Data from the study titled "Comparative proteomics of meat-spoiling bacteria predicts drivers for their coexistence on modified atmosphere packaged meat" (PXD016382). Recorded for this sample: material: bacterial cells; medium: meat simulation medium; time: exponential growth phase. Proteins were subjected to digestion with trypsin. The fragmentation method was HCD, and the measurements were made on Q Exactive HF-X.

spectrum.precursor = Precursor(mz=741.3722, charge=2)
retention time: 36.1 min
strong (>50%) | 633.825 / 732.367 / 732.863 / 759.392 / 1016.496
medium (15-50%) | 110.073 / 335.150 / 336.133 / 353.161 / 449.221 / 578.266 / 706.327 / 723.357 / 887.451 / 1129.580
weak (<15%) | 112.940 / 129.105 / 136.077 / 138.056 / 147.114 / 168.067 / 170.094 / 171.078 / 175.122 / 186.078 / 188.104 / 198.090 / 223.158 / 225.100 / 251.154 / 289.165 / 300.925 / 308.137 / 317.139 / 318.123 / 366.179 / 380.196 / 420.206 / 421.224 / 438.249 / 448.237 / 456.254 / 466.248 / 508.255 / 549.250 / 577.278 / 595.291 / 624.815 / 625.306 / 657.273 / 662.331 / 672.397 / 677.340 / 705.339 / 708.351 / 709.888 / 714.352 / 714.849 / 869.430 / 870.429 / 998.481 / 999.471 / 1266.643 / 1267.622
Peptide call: QSHLEQPLEMNR
ID confidence: 99%
Modified residues: none
Molecular formula: C61H100N20O21S
Precursor error: +13.9 ppm
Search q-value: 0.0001
Order not shown by the fragments: none
Annotated peaks: y1 (175.122), y2 (289.165), y3 (420.206), y4 (549.250), y5 (662.331), y6 (759.392), y6++ (380.196), y7 (887.451), y8 (1016.496), y9 (1129.580), y10 (1266.643), y10++ (633.825), y11++ (677.340), b3 (353.161), b4 (466.248), b5 (595.291), b6 (723.357), y7-H2O (869.430), y7-NH3 (870.429), y8-H2O (998.481), y8-NH3 (999.471), y10-H2O++ (624.815), y10-NH3++ (625.306), b2-H2O (198.090), b3-H2O (335.150), b3-NH3 (336.133), b4-H2O (448.237), b4-NH3 (449.221), b5-H2O (577.278), b5-NH3 (578.266), b6-H2O (705.339), b6-NH3 (706.327), a2 (188.104), a4 (438.249), parent-H2O++ (732.367), parent-NH3++ (732.863), HL-CO internal (223.158), SH internal (225.100), HL internal (251.154), HLEQ internal (508.255), immonium H (110.073)